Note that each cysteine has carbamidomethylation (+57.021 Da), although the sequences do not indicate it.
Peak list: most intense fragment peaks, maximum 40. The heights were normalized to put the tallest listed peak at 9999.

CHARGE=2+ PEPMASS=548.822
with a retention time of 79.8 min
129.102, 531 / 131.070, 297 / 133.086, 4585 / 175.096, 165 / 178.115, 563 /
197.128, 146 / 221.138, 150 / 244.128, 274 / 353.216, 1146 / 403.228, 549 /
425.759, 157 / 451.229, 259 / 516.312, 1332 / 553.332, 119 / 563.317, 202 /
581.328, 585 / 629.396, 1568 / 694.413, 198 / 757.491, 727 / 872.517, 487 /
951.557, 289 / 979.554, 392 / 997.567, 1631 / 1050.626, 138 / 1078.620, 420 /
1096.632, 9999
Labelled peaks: [(403.23, "y3+"), (516.31, "y4+"), (629.40, "y5+"), (757.49, "y6+"), (872.52, "y7+"), (581.33, "b5+"), (694.41, "b6+"), (425.76, "b7++"), (979.55, "b8+"), (563.32, "b5-H2O+"), (197.13, "a2+"), (553.33, "a5+"), (951.56, "a8+"), (1096.63, "precursor+")]
Call: (-17.03)-QLDKLIREV (99%)
Calculated monoisotopic mass: 1095.6288 Da; Cleavages seen: 7 of 8; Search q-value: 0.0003; Order not shown by the fragments: Q1-L2

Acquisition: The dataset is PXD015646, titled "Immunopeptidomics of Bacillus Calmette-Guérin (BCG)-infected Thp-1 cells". Recorded for this sample: organism: Homo sapiens infected with Mycobacterium bovis BCG; strain: THP-1; material: macrophage-like cells (PMA-differentiated); treatment: infection with BCG-GFP; extract: HLA class I-bound peptides (W6/32 immunoprecipitation); fraction: pooled odd HPLC fractions. Measurement was carried out with no protease digestion. Acquisition instrument: Orbitrap Fusion Lumos.